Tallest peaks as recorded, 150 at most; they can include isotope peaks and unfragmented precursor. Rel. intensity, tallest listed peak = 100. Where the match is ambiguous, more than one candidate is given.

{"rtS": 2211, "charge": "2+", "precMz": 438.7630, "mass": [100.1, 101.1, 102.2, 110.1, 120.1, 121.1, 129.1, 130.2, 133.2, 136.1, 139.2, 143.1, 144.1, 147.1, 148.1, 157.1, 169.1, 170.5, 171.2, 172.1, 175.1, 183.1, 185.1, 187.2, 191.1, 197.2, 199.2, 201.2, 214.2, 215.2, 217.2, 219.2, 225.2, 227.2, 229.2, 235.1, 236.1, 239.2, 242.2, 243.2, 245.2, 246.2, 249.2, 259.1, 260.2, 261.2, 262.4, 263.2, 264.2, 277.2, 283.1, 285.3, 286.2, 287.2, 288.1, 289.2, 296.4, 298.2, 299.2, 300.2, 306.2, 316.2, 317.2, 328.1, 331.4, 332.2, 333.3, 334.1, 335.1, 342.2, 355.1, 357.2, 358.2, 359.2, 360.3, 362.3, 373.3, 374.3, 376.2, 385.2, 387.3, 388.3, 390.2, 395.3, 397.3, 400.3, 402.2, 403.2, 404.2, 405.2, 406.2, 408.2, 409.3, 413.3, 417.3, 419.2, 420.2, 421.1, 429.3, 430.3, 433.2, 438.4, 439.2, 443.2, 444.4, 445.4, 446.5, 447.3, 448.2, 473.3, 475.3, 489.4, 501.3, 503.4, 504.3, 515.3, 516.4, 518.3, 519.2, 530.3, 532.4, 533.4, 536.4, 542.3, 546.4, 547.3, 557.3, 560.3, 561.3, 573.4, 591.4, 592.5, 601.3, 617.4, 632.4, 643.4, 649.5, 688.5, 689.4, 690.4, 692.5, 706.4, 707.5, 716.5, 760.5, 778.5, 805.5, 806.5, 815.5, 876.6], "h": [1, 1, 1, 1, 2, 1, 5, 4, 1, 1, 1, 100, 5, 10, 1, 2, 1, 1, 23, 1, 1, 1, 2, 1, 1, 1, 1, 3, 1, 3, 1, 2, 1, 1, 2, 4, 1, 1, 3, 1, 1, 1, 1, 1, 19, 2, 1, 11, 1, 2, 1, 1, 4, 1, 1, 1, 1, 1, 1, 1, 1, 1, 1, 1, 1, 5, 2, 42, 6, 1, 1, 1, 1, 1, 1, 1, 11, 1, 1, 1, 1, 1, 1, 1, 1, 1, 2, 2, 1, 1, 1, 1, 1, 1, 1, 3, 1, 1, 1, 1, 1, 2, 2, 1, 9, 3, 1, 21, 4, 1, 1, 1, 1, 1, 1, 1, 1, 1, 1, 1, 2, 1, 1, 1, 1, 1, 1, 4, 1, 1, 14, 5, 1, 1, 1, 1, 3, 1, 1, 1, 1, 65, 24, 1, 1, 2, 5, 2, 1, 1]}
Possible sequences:
* AVDFALLK (70%)
* AVDFAILK (30%)
Peak assignments (top candidate): 147.1 -> y1; 260.2 -> y2; 373.3 -> y3; 444.4 -> y4; 591.4 -> y5; 706.4 -> y6; 805.5 -> y7; 171.2 -> b2; 286.2 -> b3; 129.1 -> y1-H2O; 242.2 -> y2-H2O; 143.1 -> a2; 120.1 -> imm(F); 374.3 -> y3 M+1; 445.4 -> y4 M+1; 592.5 -> y5 M+1; 707.5 -> y6 M+1; 806.5 -> y7 M+1

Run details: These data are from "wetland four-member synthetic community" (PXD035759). Sample conditions: organism: Ruminiclostridium cellulolyticum + Desulfovibrio vulgaris + Methanospirillum hungatei + Methanosaeta concilii; strain: H10 + Hildenborough + JF-1 + GP6; material: cells (quad-culture cell pellet); medium: modified VM medium with 10 g/L cellulose. The digestion used trypsin. Spectra were recorded on LTQ Orbitrap Elite using HCD fragmentation. MS2 resolution: low (0.5 m/z tolerance).